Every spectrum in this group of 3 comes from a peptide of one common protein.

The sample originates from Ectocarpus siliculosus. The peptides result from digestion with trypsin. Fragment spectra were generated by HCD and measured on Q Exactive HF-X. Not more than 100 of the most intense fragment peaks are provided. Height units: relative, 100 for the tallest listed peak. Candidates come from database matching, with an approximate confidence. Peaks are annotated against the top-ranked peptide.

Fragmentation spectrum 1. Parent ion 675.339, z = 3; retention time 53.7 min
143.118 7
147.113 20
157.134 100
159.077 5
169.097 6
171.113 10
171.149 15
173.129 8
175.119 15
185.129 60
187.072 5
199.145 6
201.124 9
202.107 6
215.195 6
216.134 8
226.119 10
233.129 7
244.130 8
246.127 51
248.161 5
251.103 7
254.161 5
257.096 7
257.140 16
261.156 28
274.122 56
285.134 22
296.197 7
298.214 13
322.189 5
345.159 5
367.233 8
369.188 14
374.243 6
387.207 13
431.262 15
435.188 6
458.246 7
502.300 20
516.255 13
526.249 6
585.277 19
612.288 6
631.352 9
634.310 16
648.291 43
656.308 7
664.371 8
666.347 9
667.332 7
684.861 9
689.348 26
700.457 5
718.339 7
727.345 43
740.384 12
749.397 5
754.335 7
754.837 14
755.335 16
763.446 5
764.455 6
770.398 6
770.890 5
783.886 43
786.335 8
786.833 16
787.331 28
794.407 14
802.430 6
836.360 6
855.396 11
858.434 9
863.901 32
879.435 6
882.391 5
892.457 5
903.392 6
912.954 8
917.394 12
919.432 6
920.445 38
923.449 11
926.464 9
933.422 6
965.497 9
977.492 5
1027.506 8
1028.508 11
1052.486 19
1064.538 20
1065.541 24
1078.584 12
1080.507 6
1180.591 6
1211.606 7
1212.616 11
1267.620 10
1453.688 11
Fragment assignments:
mz,ion
143.118,int(IG-CO)
147.113,y1
157.134,a2
159.077,int(GE-CO)
171.113,int(IG)
185.129,b2
187.072,int(GE)
216.134,y4^2+
244.130,y2-NH3
246.127,int(LC(cam)-CO)
261.156,y2
274.122,int(LC(cam))
298.214,b3
374.243,y3
387.207,int(ILC(cam))
431.262,y4
458.246,b4
502.300,y5
634.310,y11^2+
718.339,y13-H2O^2+
727.345,y13^2+
783.886,y14^2+
794.407,y7
855.396,y15-NH3^2+
863.901,y15^2+
920.445,y16^2+
923.449,y8
1052.486,y9
1180.591,y10
1267.620,y11
1453.688,y13
Shortlist:
1. AILC(cam)IGESKEEYEAGLNK	confident

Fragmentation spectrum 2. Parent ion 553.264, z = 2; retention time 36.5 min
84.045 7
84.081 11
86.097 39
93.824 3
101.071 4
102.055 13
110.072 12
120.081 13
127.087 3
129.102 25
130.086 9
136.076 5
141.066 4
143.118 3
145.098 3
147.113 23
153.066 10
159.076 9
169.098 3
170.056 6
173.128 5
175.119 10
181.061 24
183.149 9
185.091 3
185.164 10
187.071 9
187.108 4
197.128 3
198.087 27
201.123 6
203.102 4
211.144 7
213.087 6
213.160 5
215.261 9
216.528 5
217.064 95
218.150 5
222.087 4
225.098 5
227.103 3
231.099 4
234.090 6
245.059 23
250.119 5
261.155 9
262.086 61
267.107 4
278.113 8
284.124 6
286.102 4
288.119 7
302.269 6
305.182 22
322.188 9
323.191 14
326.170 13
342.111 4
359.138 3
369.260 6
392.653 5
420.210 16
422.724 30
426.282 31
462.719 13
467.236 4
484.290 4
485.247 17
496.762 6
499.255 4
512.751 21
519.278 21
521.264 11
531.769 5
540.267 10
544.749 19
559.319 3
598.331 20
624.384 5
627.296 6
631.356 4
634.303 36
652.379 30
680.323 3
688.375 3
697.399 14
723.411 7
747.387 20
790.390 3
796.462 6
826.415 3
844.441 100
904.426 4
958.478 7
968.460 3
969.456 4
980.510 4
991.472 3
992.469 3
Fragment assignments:
mz,ion
84.081,imm. K-NH3
86.097,imm. L/I
129.102,y1-H2O
130.086,y1-NH3
147.113,y1
198.087,b2-CH4SO
201.123,y2-NH3
218.150,y2
234.090,a2
245.059,b2-NH3
262.086,b2
305.182,y3
326.170,int(PLD)
342.111,b3-NH3
359.138,b3
420.210,y4
422.724,y8^2+
519.278,y5
521.264,precursor-CH4SO^2+
540.267,int(PLDVD)
544.749,precursor-NH3^2+
627.296,int(PLDVDS)
634.303,y6
747.387,y7
844.441,y8
958.478,y9
Shortlist:
1. M(ox)NPLDVDSAK	confident

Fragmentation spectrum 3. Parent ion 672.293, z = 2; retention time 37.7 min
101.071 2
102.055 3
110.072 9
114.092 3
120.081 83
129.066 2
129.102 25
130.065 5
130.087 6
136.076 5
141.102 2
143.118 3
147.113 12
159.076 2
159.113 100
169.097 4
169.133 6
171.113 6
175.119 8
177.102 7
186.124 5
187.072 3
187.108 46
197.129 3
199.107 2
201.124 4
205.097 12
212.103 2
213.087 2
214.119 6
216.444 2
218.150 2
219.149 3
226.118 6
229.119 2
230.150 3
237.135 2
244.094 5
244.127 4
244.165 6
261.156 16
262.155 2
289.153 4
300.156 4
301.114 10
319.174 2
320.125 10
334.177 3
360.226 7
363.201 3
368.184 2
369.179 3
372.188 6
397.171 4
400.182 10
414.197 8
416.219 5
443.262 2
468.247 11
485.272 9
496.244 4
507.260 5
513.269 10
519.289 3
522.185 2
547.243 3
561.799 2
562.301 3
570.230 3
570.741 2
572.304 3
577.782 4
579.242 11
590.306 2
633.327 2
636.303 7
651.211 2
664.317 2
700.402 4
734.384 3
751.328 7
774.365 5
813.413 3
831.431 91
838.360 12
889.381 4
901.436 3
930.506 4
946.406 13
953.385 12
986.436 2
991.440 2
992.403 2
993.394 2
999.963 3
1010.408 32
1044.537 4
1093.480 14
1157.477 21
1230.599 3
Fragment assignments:
mz,ion
102.055,imm. E
120.081,imm. F
129.102,y1-H2O
130.087,y1-NH3
147.113,y1
159.113,a2
169.097,b2-H2O
177.102,int(FG-CO)
186.124,int(VN-CO)
187.108,b2
205.097,int(FG)
214.119,int(VN)
244.127,y2-NH3
261.156,y2
320.125,int(FGD)
334.177,b3
360.226,y3
443.262,y4-CH4SO
507.260,y4
547.243,y10-CH4SO^2+
572.304,y5-CH4SO
579.242,y10^2+
636.303,y5
751.328,y6
774.365,y7-CH4SO
838.360,y7
946.406,y9-CH4SO
953.385,y8
992.403,y9-H2O
1010.408,y9
1093.480,y10-CH4SO
1157.477,y10
Shortlist:
1. SVFGDSDEM(ox)VNK	confident
Apparently also in the isolation window: IGENVPTNGVTSR (2+, m/z 672.35): b2 171.113, y1 175.119, b3 300.156, y3 363.201, b4 414.197, b5 513.269, y5 519.289, y6 633.327, y7 734.384, y8 831.431, y9 930.506, y10 1044.537, y12 1230.599

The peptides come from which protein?
Triosephosphate isomerase (TPI, D7FSR6).

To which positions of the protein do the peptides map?
MNPLDVDSAK (58-67), SVFGDSDEMVNK (149-160), AILCIGESKEEYEAGLNK (172-189).

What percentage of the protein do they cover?
They cover 16% of the protein, 40 of its 255 residues.